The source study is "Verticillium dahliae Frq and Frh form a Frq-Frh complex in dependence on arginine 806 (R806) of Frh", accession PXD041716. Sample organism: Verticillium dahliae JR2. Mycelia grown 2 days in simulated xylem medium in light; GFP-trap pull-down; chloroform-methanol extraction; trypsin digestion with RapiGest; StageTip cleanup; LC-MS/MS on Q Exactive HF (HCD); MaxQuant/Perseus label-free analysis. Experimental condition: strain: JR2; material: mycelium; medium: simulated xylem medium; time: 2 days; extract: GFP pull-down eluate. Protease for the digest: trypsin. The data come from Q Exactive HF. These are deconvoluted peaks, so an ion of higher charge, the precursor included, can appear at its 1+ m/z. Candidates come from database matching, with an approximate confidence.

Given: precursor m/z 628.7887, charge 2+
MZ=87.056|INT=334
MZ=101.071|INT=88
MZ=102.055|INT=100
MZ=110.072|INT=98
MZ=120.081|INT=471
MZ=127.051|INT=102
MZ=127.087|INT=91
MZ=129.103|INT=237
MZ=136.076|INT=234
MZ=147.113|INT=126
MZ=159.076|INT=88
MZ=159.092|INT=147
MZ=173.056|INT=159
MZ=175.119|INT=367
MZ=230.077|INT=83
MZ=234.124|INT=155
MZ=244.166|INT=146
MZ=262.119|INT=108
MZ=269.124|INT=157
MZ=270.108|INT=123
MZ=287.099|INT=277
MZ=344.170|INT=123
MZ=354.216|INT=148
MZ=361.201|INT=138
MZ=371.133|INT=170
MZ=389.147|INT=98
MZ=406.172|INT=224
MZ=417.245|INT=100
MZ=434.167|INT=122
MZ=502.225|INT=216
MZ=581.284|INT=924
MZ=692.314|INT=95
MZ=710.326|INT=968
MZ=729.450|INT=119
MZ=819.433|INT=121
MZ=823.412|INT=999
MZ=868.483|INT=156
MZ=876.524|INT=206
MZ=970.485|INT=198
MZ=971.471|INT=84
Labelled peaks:
* 175.119 = y_1 +R
* 361.201 = y_2 +W
* 581.284 = y_4 +GY
* 710.326 = y_5 +E
* 823.412 = y_6 +L
* 970.485 = y_7 +F
* 173.056 = b_2 +GD
* 287.099 = b_3 +N
* 434.167 = b_4 +F
* 344.170 = y_2-NH3
* 692.314 = y_5-H2O
* 406.172 = a_4
* 230.077 = int DN
* 234.124 = int NF-CO
* 262.119 = int NF
* 87.056 = immonium N
* 102.055 = immonium E
* 120.081 = immonium F
* 136.076 = immonium Y
* 159.092 = immonium W
Sequence: GDNFLEGYWR
Est. probability: 0.99
Not ruled out: none close
Mods: none; Calculated monoisotopic mass: 1255.5622 Da; Bond coverage: 7 of 9; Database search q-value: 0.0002; Protein's organism: Verticillium dahliae; Order not fixed by the main ion series: G1-D2, G7-Y8